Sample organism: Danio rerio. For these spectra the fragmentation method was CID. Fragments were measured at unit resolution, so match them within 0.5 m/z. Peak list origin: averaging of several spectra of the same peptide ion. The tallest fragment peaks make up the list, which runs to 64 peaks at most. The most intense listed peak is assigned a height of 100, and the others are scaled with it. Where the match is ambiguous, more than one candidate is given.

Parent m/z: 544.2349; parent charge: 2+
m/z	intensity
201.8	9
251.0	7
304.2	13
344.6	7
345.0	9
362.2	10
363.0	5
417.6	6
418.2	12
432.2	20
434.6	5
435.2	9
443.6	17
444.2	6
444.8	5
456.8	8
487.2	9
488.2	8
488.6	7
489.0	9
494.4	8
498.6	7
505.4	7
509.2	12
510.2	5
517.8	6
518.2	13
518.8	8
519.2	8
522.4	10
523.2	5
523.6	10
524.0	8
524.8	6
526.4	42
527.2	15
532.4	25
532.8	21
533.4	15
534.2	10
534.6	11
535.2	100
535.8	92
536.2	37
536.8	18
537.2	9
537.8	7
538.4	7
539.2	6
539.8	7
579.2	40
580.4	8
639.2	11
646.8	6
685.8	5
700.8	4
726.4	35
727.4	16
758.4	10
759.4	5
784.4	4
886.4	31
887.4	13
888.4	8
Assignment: NSC(+57.02)FFQER
Confidence in the match: confident, 99%
Modifications: carbamidomethylation on C3 | Elemental formula: C46H66N14O15S | Theoretical neutral mass: 1086.4553 Da | Intensity explained: 36% | Cleavages seen: 6 of 7 | Stretches of unproven order: E7-R8
Ions assigned: 535.2 precursor-H2O 2+, 579.2 y4, 726.4 y5, 886.4 y6, 432.2 y3, 727.4 y5 13C, 887.4 y6 13C, 304.2 y2, 509.2 b4, 639.2 b5-NH3, 362.2 b3, 345.0 b3-NH3, 487.2 y7 2+, 510.2 b4 13C, 784.4 b6